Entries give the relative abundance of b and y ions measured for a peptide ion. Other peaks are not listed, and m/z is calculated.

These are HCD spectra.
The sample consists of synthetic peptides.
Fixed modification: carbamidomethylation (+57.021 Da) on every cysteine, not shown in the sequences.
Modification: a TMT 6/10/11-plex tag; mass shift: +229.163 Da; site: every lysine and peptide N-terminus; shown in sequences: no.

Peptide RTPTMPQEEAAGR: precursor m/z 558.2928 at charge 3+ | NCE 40
175.119 / 34 = y_1
193.639 / 10 = b_1^2+
232.140 / 9 = y_2
244.163 / 7 = b_2^2+
303.178 / 14 = y_3
343.213 / 29 = b_4^2+
374.215 / 50 = y_4
386.271 / 9 = b_1
408.734 / 19 = b_5^2+
429.209 / 18 = y_8^2+
457.260 / 14 = b_6^2+
487.319 / 3 = b_2
503.257 / 46 = y_5
521.289 / 27 = b_7^2+
585.811 / 32 = b_8^2+
632.300 / 63 = y_6
650.332 / 40 = b_9^2+
685.419 / 18 = b_4
685.850 / 16 = b_10^2+
721.369 / 4 = b_11^2+
749.880 / 7 = b_12^2+
760.358 / 47 = y_7
816.460 / 17 = b_5
857.411 / 100 = y_8
988.452 / 10 = y_9
1041.571 / 3 = b_7
1089.499 / 4 = y_10
1186.552 / 11 = y_11
1287.600 / 3 = y_12

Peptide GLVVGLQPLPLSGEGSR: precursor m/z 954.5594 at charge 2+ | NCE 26
175.119 / 10 = y_1
262.151 / 2 = y_2
287.192 / 13 = b_1
319.172 / 37 = y_3
400.276 / 52 = b_2
499.344 / 93 = b_3
505.237 / 8 = y_5
592.269 / 9 = y_6
598.413 / 86 = b_4
655.434 / 30 = b_5
705.353 / 2 = y_7
768.518 / 45 = b_6
802.405 / 38 = y_8
896.577 / 100 = b_7
915.489 / 5 = y_9
993.629 / 3 = b_8
1012.542 / 88 = y_10
1106.714 / 24 = b_9
1140.601 / 22 = y_11
1253.685 / 9 = y_12
1310.706 / 44 = y_13
1316.850 / 3 = b_11
1409.775 / 24 = y_14
1508.843 / 10 = y_15
1589.946 / 5 = b_14

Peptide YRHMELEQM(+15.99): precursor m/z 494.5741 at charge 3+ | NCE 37
166.053 / 26 = y_1
275.171 / 2 = b_2^2+
343.700 / 7 = b_3^2+
393.234 / 2 = b_1
409.221 / 10 = b_4^2+
473.742 / 100 = b_5^2+
530.284 / 37 = b_6^2+
549.335 / 5 = b_2
594.805 / 57 = b_7^2+
658.835 / 14 = b_8^2+
686.394 / 1 = b_3
817.434 / 1 = b_4
946.477 / 9 = b_5
1059.561 / 3 = b_6
1188.603 / 5 = b_7

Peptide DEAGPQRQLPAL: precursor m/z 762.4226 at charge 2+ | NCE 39
132.102 / 3 = y_1
203.139 / 13 = y_2
300.192 / 53 = y_3
345.197 / 100 = b_1
413.276 / 5 = y_4
474.240 / 63 = b_2
492.259 / 58 = b_7^2+
545.277 / 44 = b_3
556.288 / 31 = b_8^2+
602.298 / 91 = b_4
612.830 / 17 = b_9^2+
661.357 / 6 = b_10^2+
696.875 / 5 = b_11^2+
697.436 / 3 = y_6
699.351 / 4 = b_5
827.410 / 18 = b_6
922.547 / 5 = y_8
979.568 / 10 = y_9
983.511 / 6 = b_7
1050.605 / 16 = y_10
1111.569 / 2 = b_8
1179.648 / 24 = y_11
1224.653 / 2 = b_9

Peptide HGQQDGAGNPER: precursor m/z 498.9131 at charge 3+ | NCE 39
175.119 / 62 = y_1
184.118 / 64 = b_1^2+
201.111 / 13 = y_3^2+
212.629 / 15 = b_2^2+
276.658 / 66 = b_3^2+
304.162 / 9 = y_2
340.688 / 14 = b_4^2+
367.229 / 77 = b_1
398.201 / 16 = b_5^2+
401.214 / 66 = y_3
424.251 / 56 = b_2
426.712 / 14 = b_6^2+
515.257 / 17 = y_4
552.309 / 73 = b_3
572.279 / 81 = y_5
643.316 / 25 = y_6
680.368 / 4 = b_4
700.337 / 100 = y_7
795.395 / 6 = b_5
815.364 / 42 = y_8
852.416 / 4 = b_6
943.423 / 10 = y_9